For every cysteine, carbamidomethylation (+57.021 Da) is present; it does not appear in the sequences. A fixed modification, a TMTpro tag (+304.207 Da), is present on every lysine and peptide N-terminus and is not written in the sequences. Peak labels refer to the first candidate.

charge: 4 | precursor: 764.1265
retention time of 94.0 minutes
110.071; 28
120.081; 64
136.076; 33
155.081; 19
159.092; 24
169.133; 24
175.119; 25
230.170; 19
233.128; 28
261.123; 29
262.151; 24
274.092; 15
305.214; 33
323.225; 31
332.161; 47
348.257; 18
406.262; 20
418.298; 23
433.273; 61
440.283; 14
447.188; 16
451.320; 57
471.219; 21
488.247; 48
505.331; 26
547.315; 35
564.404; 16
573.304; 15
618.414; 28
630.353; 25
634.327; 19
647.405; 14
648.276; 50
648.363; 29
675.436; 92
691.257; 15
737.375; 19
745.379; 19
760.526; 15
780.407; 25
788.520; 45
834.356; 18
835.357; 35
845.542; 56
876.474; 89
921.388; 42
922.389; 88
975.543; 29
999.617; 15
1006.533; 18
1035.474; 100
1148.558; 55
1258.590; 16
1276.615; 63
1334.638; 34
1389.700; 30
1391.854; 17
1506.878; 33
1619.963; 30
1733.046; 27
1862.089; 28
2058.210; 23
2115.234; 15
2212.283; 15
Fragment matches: imm Y (136.076) | imm W (159.092) | y(1) (175.119) | y(2) (262.151) | cleaved tag (305.214) | internal PYA (332.161) | b(1) (433.273) | internal DPYA (447.188) | y(4)-NH3 (471.219) | y(4) (488.247) | b(2) (547.315) | internal PYAIQ (573.304) | b(3)-H2O (630.353) | y(5) (648.276) | b(3) (648.363) | b(4)-H2O (745.379) | y(6) (834.356) | b(5) (876.474) | y(7) (921.388) | b(6) (975.543) | y(10)-NH3 (1258.590) | b(9) (1334.638)
Suggested sequence: QNTDIVDEDPYAIQIISWCPESR [99%]
Modified residues: only the fixed ones | Elemental formula: C127[13C]7H206N32[15N]2O45S | Precursor mass error: -0.1 ppm | Intensity explained: 35% | Bonds covered: 12 of 22 | Measured neutral mass: 3052.477 Da

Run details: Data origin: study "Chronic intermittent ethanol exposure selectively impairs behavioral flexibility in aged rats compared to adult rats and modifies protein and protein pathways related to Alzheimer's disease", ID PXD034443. Biological source: Rattus norvegicus. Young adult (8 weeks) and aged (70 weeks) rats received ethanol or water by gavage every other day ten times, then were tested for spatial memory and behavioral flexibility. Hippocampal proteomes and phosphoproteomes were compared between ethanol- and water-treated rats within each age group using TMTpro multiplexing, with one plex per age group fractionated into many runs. Peptides were generated by digestion with trypsin. Measurements were performed with Q Exactive HF as the instrument.